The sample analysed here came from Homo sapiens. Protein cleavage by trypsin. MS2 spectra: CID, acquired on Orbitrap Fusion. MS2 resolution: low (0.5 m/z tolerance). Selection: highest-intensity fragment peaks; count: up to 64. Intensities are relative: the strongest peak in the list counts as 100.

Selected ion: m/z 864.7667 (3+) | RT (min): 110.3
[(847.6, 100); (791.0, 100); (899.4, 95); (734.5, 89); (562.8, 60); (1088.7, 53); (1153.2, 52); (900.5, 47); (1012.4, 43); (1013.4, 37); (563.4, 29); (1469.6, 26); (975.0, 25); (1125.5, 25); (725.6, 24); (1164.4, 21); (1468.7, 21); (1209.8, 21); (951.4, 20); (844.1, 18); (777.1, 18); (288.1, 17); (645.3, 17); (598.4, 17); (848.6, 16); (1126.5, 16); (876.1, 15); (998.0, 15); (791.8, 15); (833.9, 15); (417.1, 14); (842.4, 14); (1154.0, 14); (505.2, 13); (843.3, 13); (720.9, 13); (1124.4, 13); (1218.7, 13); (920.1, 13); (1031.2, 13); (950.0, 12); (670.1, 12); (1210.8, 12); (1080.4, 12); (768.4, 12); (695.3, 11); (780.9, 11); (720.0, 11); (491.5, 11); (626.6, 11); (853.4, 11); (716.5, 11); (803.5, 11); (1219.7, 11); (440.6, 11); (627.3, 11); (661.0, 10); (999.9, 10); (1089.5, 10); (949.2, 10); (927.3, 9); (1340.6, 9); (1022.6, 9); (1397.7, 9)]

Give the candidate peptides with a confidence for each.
{"[+229.1629]-RVHEEEDAGSQLIGFYDEIR": "99%"}

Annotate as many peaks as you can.
y2 +IR	288.1
y3 +E	417.1
y5 +YD	695.3
y6 +F	842.4
y7 +G	899.4
y8 +I	1012.4
y9 +L	1125.5
y11 +SQ	1340.6
y12 +G	1397.7
y13 +A	1468.7
b6²⁺	505.2
b7 +D	1124.4
b7²⁺	562.8
b8²⁺ +A	598.4
b11²⁺ +GSQ	734.5
b12²⁺ +L	791.0
b13²⁺ +I	847.6
b14²⁺ +G	876.1
b16²⁺ +FY	1031.2
b17²⁺ +D	1088.7
b18²⁺ +E	1153.2
b19²⁺ +I	1209.8
y7 M+1	900.5
y9 M+1	1126.5

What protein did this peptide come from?
Inter-alpha-trypsin inhibitor heavy chain H5 (ITIH5, Q86UX2), residues 460 to 479.

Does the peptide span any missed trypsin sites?
Cleavage did not occur after R1; the total is 1.